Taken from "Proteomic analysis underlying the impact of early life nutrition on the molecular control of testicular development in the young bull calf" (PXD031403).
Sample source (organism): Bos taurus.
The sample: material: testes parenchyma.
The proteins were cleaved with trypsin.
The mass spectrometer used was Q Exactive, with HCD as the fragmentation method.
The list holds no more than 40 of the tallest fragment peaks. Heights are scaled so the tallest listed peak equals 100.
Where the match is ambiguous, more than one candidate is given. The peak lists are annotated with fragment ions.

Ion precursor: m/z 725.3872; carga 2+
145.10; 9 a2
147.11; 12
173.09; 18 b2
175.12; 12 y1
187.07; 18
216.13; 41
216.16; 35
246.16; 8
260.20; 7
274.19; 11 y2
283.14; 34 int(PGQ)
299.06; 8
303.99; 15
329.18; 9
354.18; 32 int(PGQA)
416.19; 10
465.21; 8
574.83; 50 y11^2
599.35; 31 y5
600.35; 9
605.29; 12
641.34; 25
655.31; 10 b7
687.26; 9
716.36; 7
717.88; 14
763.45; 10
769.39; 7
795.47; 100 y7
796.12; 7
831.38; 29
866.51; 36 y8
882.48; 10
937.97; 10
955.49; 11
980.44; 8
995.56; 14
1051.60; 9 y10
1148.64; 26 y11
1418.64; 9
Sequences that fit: {"TAEPGQAPVPVEVR": 0.99}
Modified residues: none
Formula: C63H104N18O21
Calculated monoisotopic mass: 1448.7623 Da
Error: -1.7 ppm
Cleavages seen: 8 of 13
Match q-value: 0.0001
Observed mass: 1448.760 Da
Stretches of unproven order: T1-A2, G5-Q6, P8-V9, P10-E12